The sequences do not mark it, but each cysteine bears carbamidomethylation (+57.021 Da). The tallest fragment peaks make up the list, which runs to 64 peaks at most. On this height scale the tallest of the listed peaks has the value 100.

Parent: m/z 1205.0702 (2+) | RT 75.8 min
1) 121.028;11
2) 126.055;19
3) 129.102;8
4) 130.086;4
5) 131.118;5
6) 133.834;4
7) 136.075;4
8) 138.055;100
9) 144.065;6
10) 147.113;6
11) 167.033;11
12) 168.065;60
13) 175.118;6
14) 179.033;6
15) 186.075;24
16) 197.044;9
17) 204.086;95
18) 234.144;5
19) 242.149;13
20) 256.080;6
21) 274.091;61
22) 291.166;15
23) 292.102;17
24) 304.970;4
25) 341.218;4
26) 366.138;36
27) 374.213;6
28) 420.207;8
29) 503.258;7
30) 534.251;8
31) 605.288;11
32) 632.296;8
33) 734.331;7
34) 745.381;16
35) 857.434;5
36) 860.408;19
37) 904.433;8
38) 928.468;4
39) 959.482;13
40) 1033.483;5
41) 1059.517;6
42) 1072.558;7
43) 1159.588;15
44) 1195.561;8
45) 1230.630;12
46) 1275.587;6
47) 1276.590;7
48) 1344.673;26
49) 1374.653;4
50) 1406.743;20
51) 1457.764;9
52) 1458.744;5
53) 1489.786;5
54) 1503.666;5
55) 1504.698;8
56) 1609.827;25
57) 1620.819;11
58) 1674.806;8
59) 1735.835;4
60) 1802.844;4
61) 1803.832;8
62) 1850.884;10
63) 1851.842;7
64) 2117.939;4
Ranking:
1. LQSTEN[Deamidated]DYINASLVDIEEAQR (98%)
Modifications: deamidation on N6
Elemental formula: C101H161N27O41
Bond coverage: 16 of 20
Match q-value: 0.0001
Source protein: Tyrosine-protein phosphatase non-receptor type 2 (Ptpn2, Q06180)
Organism: Mus musculus
Residues whose order the peaks leave open: L1-Q2, S3-E5, A19-Q20
Peak annotations:
1) 121.028;11 <none>
2) 126.055;19 <none>
3) 129.102;8 <none>
4) 130.086;4 <none>
5) 131.118;5 <none>
6) 133.834;4 <none>
7) 136.075;4 <immonium Y>
8) 138.055;100 <none>
9) 144.065;6 <none>
10) 147.113;6 <none>
11) 167.033;11 <none>
12) 168.065;60 <none>
13) 175.118;6 <y1>
14) 179.033;6 <none>
15) 186.075;24 <none>
16) 197.044;9 <none>
17) 204.086;95 <none>
18) 234.144;5 <none>
19) 242.149;13 <b2>
20) 256.080;6 <none>
21) 274.091;61 <none>
22) 291.166;15 <none>
23) 292.102;17 <none>
24) 304.970;4 <none>
25) 341.218;4 <none>
26) 366.138;36 <none>
27) 374.213;6 <y3>
28) 420.207;8 <none>
29) 503.258;7 <y4>
30) 534.251;8 <none>
31) 605.288;11 <none>
32) 632.296;8 <y5>
33) 734.331;7 <none>
34) 745.381;16 <y6>
35) 857.434;5 <none>
36) 860.408;19 <y7>
37) 904.433;8 <none>
38) 928.468;4 <none>
39) 959.482;13 <y8>
40) 1033.483;5 <none>
41) 1059.517;6 <none>
42) 1072.558;7 <y9>
43) 1159.588;15 <y10>
44) 1195.561;8 <none>
45) 1230.630;12 <y11>
46) 1275.587;6 <none>
47) 1276.590;7 <none>
48) 1344.673;26 <y12>
49) 1374.653;4 <none>
50) 1406.743;20 <none>
51) 1457.764;9 <y13>
52) 1458.744;5 <none>
53) 1489.786;5 <none>
54) 1503.666;5 <none>
55) 1504.698;8 <none>
56) 1609.827;25 <none>
57) 1620.819;11 <y14>
58) 1674.806;8 <none>
59) 1735.835;4 <y15>
60) 1802.844;4 <none>
61) 1803.832;8 <none>
62) 1850.884;10 <y16>
63) 1851.842;7 <none>
64) 2117.939;4 <none>

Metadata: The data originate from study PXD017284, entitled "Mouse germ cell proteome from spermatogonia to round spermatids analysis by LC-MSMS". This one is from Mus musculus. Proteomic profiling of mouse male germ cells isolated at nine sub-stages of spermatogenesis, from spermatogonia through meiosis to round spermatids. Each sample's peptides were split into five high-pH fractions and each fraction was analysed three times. Enzyme: trypsin. Spectra were acquired by HCD fragmentation; the instrument was Q Exactive HF.